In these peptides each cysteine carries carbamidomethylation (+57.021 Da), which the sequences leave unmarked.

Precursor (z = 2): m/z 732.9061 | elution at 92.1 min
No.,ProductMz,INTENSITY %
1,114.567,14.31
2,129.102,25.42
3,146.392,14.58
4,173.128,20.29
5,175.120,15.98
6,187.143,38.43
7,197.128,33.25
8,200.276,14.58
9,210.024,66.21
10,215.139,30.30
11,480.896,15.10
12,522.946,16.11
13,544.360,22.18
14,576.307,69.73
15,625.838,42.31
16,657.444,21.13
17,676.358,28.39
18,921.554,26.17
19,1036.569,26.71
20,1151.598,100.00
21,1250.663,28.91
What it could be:
1. ITVN(+0.98)DYTIKAVAR	99%
Modified residues: deamidation on N4
Elemental formula: C65H109N17O21
Theoretical neutral mass: 1463.7984 Da
Precursor mass error: -0.5 ppm
Backbone bonds with an ion: 8 of 12
Precursor neutral mass: 1463.798 Da
Order not fixed by the main ion series: Y6-T7, K9-A12
Ions assigned:
175.120,y1
187.143,a2
197.128,b2-H2O
215.139,b2
544.360,y5
576.307,y10^2+
625.838,y11^2+
657.444,y6
676.358,y12^2+
921.554,y8
1036.569,y9
1151.598,y10
1250.663,y11

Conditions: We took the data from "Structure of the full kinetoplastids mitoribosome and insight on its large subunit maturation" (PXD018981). Species in the dataset: Leishmania tarentolae and Trypanosoma cruzi cruzi. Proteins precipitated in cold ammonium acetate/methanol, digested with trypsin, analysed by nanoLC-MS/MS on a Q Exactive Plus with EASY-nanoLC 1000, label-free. Digestion was done with trypsin.